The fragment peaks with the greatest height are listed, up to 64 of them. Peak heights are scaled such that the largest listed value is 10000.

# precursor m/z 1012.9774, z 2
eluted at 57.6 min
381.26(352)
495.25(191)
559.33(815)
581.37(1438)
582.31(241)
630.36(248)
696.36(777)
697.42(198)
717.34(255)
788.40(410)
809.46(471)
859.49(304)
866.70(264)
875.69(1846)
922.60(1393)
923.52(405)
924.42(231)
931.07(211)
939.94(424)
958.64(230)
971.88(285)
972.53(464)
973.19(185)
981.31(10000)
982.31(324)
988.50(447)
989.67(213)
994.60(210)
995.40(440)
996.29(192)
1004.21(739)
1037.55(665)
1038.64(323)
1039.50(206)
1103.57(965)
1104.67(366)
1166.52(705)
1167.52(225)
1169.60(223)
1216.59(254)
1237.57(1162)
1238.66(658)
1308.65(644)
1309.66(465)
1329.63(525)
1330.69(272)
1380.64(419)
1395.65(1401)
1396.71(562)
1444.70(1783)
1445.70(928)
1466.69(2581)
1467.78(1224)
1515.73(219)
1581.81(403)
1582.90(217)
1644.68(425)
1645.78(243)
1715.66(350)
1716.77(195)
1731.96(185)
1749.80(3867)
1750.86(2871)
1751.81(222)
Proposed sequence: M[Oxidation]KPADASAAEDLLDAEAYK
Probability: 0.99
PTMs: oxidation on M1
Molecular formula: C86H137N21O33S
Theoretical neutral mass: 2023.9408 Da
Error: -0.3 ppm
Share of listed intensity explained: 69%
Backbone bonds with an ion: 15 of 18
Taxon: Bacteroides thetaiotaomicron
Precursor neutral mass: 2023.940 Da
Annotated peaks: 1749.80 y17+, 1750.86 y17+ 13C, 1466.69 y14+, 875.69 y17++, 1444.70 b14+, 581.37 y5+, 1395.65 y13+, 922.60 y8+, 1467.78 y14+ 13C, 1237.57 y11+, 1103.57 b11+, 1445.70 b14+ 13C, 559.33 b5+, 696.36 y6+, 1166.52 y10+, 1037.55 y9+, 1238.66 y11+ 13C, 1308.65 y12+, 1396.71 y13+ 13C, 1329.63 b13+, 809.46 y7+, 1309.66 y12+ 13C, 988.50 b10+, 1644.68 b16+, 788.40 b8+, 923.52 y8+ 13C, 1581.81 y15+, 1104.67 b11+ 13C, 381.26 y3+, 1715.66 b17+, 1038.64 y9+ 13C, 859.49 b9+, 1330.69 b13+ 13C, 717.34 b7+, 1216.59 b12+, 630.36 b6+, 1645.78 b16+ 13C, 582.31 y5+ 13C, 1167.52 y10+ 13C, 1515.73 b15+, 1582.90 y15+ 13C, 989.67 b10+ 13C, 697.42 y6+ 13C, 1716.77 b17+ 13C

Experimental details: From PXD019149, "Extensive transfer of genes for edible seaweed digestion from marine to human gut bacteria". Sample: Bacteroides thetaiotaomicron. The sample: strain: 3731. Proteins were cut into peptides with trypsin. Fragment spectra were generated by CID and measured on LTQ Orbitrap Classic. Low-resolution MS/MS; allow 0.5 m/z on fragment masses.